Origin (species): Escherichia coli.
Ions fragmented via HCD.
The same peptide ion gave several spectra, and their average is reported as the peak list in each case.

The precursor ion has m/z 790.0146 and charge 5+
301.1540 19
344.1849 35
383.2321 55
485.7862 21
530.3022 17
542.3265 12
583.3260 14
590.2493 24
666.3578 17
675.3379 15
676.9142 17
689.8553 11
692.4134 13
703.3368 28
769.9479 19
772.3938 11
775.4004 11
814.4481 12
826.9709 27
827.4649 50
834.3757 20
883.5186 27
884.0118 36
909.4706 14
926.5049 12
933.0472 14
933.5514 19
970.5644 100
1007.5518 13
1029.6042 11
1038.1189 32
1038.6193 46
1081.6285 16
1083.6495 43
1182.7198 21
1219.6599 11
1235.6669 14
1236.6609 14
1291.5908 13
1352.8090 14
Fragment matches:
* 970.5644 = y8
* 485.7862 = y8(2+)
* 1083.6495 = y9 +L
* 542.3265 = y9(2+)
* 1182.7198 = y10 +V
* 1352.8090 = y12 +GL
* 676.9142 = y12(2+)
* 769.9479 = y14(2+) +GE
* 826.9709 = y15(2+) +N
* 883.5186 = y16(2+) +L
* 933.0472 = y17(2+) +V
* 1038.1189 = y19(2+) +PL
* 692.4134 = y19(3+)
* 1081.6285 = y20(2+) +S
* 590.2493 = b5
* 703.3368 = b6 +L
* 834.3757 = b7 +M
* 1029.6042 = y19-NH3(2+)
* 675.3379 = a6
* 344.1849 = internal ETL
* 827.4649 = y15(2+) isotope
* 884.0118 = y16(2+) isotope
* 933.5514 = y17(2+) isotope
* 1038.6193 = y19(2+) isotope
Candidate peptides:
- ITDEMLMSASETLAQYSPLVLNGEGLVLPELKDIQK, 0.90
Modifications: none | Calculated monoisotopic mass: 3945.0367 Da | Intensity explained: 72% | Residues the ladder does not order: I1-M5, S8-Y16, P18-L19, G23-E24, G25-L26, P29-K36